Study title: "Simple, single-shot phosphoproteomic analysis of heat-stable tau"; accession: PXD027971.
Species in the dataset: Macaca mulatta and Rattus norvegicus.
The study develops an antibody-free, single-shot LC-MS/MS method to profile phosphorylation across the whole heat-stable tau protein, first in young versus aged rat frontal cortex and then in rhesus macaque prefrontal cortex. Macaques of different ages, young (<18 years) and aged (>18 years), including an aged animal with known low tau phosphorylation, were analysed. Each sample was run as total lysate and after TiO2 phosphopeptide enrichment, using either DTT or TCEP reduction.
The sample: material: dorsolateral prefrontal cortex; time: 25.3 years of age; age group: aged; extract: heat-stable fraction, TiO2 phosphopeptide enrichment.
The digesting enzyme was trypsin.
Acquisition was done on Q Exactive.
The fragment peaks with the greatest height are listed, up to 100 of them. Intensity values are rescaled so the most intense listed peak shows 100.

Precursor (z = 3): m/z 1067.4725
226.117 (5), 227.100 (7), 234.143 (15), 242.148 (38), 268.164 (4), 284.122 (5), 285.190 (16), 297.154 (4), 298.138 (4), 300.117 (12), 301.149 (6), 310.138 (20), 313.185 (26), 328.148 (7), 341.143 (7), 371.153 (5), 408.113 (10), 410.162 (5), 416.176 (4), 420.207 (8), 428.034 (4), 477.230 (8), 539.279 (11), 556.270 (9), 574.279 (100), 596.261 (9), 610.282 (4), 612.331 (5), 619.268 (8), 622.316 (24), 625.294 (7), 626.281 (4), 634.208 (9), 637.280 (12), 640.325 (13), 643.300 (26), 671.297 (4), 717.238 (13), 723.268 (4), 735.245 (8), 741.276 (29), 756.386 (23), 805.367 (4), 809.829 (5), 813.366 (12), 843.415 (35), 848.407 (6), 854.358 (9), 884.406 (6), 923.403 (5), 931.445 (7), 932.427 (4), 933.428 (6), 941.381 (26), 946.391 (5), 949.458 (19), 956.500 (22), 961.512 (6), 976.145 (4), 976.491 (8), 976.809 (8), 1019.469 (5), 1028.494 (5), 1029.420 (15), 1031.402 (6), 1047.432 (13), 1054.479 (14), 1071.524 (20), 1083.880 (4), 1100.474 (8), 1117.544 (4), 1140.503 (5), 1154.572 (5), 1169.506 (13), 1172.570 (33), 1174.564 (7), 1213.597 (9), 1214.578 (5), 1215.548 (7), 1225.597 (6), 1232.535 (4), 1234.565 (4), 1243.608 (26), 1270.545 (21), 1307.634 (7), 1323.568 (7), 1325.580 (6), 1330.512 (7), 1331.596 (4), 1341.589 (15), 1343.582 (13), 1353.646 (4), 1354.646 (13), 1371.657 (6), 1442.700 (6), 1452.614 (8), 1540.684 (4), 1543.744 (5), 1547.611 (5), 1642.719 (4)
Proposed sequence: AGLAPET(+79.97)PETPAGASETAQATDLSLS(+79.97)PGGESK
Match confidence: confident
Mods: phosphorylation on T7 and phosphorylation on S26 | Formula: C127H208N34O58P2 | Monoisotopic mass: 3199.3847 Da | Error: +3.4 ppm | Bonds covered: 18 of 31 | Measured neutral mass: 3199.396 Da | Order not shown by the fragments: A1-L3, P5-E6, T7-E9, P11-A14, S15-T17, A18-Q19, G29-E30, S31-K32
Peak annotations: 574.279 = y(6), 242.148 = b(3), 843.415 = y(9)-H3PO4, 1172.570 = y(12)-H3PO4, 741.276 = y(7), 643.300 = y(7)-H3PO4, 1243.608 = y(13)-H3PO4, 941.381 = y(9), 313.185 = b(4), 622.316 = b(7)-H3PO4, 756.386 = y(8)-H3PO4, 956.500 = y(10)-H3PO4, 1270.545 = y(12), 1071.524 = y(11)-H3PO4, 310.138 = internal PET-H2O, 949.458 = b(10)-H3PO4, 285.190 = a(4), 234.143 = y(2), 1029.420 = b(10)-H2O, 1341.589 = y(13), 1054.479 = y(10), 1047.432 = b(10), 1169.506 = y(11), 1343.582 = b(14), 539.279 = b(6), 408.113 = internal PET(+79.97), 556.270 = y(6)-H2O, 854.358 = y(8), 634.208 = internal PET(+79.97)PE, 477.230 = y(5), 420.207 = y(4), 1452.614 = y(14)-NH3, 1174.564 = b(13)-H3PO4, 1323.568 = y(13)-H2O, 328.148 = internal PET, 227.100 = internal PE, 341.143 = internal PGGE, 848.407 = b(9)-H3PO4, 1325.580 = b(14)-H2O, 1442.700 = y(15)-H3PO4, 301.149 = internal TAQ, 1371.657 = y(14)-H3PO4, 1028.494 = y(22)-H3PO4++, 226.117 = internal PAG, 946.391 = b(9), 1543.744 = y(16)-H3PO4, 671.297 = y(13)++, 1540.684 = y(15), 297.154 = internal PAGA, 1117.544 = b(12)-H3PO4, 1232.535 = y(25)-NH3++, 723.268 = y(7)-H2O, 416.176 = internal QATD, 298.138 = internal APE